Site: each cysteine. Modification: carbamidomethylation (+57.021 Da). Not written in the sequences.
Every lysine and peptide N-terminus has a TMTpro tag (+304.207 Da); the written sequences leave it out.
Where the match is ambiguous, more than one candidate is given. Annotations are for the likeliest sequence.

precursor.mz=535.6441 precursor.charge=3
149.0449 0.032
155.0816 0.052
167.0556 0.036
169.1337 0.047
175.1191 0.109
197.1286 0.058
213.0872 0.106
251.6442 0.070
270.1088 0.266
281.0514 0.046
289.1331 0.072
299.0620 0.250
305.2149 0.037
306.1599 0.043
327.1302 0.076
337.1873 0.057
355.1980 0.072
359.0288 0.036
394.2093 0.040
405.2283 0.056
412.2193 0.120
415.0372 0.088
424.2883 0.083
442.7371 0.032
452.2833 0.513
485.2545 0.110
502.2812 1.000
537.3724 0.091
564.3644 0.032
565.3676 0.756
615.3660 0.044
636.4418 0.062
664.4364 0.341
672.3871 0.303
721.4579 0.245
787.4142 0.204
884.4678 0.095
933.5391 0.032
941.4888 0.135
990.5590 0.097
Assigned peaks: [(175.1191, "y(1)+"), (306.1599, "y(2)+"), (405.2283, "y(3)+"), (502.2812, "y(4)+"), (251.6442, "y(4)++"), (615.3660, "y(5)+"), (672.3871, "y(6)+"), (787.4142, "y(7)+"), (394.2093, "y(7)++"), (884.4678, "y(8)+"), (442.7371, "y(8)++"), (941.4888, "y(9)+"), (452.2833, "b(1)+"), (565.3676, "b(2)+"), (664.4364, "b(3)+"), (721.4579, "b(4)+"), (933.5391, "b(6)+"), (990.5590, "b(7)+"), (289.1331, "y(2)-NH3+"), (485.2545, "y(4)-NH3+"), (424.2883, "a(1)+"), (537.3724, "a(2)+"), (636.4418, "a(3)+"), (155.0816, "int GP"), (169.1337, "int PV-CO"), (197.1286, "int PV"), (213.0872, "int PD"), (270.1088, "int GPD"), (327.1302, "int GPDG"), (305.2149, "intact tag")]
Suggested sequence: FLVGPDGIPVMR, probability 99%
Modified residues: only the fixed ones
Precursor mass error: +1.5 ppm
Share of listed intensity explained: 87%
Cleavages seen: 11 of 11
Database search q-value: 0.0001
Residues whose order the peaks leave open: none

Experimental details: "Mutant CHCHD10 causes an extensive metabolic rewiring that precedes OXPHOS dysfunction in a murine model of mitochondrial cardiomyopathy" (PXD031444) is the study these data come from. Sample organism: Mus musculus. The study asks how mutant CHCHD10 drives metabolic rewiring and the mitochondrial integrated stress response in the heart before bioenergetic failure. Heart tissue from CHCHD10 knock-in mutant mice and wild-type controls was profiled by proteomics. Sample conditions: material: heart. Peptides were generated by digestion with trypsin. The fragmentation method was HCD, and the measurements were made on Orbitrap Fusion Lumos.